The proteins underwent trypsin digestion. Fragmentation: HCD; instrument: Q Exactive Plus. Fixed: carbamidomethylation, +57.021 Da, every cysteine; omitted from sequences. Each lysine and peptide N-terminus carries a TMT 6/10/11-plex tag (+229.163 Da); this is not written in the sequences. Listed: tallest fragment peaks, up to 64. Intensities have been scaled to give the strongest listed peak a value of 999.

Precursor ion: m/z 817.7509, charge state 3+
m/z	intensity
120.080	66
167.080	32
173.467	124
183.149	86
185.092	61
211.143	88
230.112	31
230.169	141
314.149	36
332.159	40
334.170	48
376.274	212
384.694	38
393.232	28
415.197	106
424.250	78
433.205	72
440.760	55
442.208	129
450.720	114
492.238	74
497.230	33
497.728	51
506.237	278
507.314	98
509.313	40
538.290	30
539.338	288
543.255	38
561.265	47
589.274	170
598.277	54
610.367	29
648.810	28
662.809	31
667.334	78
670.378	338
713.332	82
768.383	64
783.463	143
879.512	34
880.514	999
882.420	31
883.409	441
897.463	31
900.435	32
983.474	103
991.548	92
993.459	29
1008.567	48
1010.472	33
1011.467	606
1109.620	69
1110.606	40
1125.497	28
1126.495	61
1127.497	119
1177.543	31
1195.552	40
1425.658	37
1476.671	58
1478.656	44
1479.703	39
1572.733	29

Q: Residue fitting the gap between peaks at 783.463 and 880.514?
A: Measured gap 97.051 versus residue mass 97.053: a match to proline (P).

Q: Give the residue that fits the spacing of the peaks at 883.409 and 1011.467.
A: The residue mass of glutamine (Q) is 128.059, which matches the gap of 128.058.

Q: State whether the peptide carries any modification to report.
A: No modification to report.

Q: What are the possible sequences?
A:
1) GHNETDQPSFTQPLMYK (99%)

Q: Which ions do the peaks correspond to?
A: 120.080 imm F | 167.080 PS-H2O internal | 183.149 PL-CO internal | 185.092 PS internal | 211.143 PL internal | 230.112 TQ internal | 230.169 tag ion | 314.149 PSF-H2O internal | 332.159 PSF internal | 334.170 b4 2+ | 376.274 y1 | 384.694 b5 2+ | 424.250 b2 | 433.205 b6-H2O 2+ | 440.760 y5 2+ | 442.208 b6 2+ | 497.230 b7-H2O 2+ | 497.728 b7-NH3 2+ | 506.237 b7 2+ | 538.290 b3 | 539.338 y2 | 561.265 PSFTQ internal | 589.274 b9-H2O 2+ | 598.277 b9 2+ | 662.809 b10-H2O 2+ | 667.334 b4 | 670.378 y3 | 713.332 b11-H2O 2+ | 768.383 b5 | 783.463 y4 | 880.514 y5 | 883.409 b6 | 983.474 a7 | 991.548 y6-NH3 | 993.459 b7-H2O | 1008.567 y6 | 1011.467 b7 | 1109.620 y7 | 1177.543 b9-H2O | 1195.552 b9 | 1425.658 b11-H2O

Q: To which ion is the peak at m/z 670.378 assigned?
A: m/z 670.378 is y3: the last 3 residues (MYK), charge 1+.